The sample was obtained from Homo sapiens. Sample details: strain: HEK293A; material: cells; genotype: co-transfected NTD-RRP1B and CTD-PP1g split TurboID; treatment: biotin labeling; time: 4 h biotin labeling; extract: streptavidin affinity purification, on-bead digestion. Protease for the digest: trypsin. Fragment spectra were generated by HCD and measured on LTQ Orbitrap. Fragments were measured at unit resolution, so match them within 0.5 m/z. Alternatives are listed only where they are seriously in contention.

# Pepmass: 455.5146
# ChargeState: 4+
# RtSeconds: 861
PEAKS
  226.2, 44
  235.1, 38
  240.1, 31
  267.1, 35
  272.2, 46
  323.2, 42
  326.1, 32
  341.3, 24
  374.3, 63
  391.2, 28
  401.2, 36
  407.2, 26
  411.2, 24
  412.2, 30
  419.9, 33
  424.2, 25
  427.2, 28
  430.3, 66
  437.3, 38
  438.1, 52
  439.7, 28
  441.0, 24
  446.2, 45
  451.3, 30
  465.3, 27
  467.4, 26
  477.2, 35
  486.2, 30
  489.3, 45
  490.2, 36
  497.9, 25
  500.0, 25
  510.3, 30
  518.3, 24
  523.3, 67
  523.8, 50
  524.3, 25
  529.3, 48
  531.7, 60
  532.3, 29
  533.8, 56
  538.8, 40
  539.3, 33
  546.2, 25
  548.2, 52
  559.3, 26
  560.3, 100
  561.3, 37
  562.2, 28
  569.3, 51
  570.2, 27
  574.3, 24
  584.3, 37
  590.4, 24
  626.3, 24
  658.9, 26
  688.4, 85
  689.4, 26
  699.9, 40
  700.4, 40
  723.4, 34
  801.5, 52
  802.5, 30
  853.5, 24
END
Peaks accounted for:
  489.3 y4
  560.3 y5
  688.4 y6
  801.5 y7
  401.2 y7^2
  465.3 y8^2
  533.8 y9^2
  590.4 y10^2
  658.9 y11^2
  853.5 y14^2
  446.2 b7^2
  510.3 b8^2
  374.3 y3 or b3
  723.4 b12^2 or y12^2
  451.3 prec-H2O^4
  561.3 y5 isotope
  689.4 y6 isotope
  802.5 y7 isotope
Sequence: ILM[Oxidation]EHIHKLKADKAR - 99%
Elemental formula: C80H139N25O21S | Calculated monoisotopic mass: 1818.0298 Da | Precursor error: -0.3 ppm | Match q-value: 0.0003 | From protein: Large ribosomal subunit protein eL19 (RPL19, P84098) | Precursor neutral mass: 1818.029 Da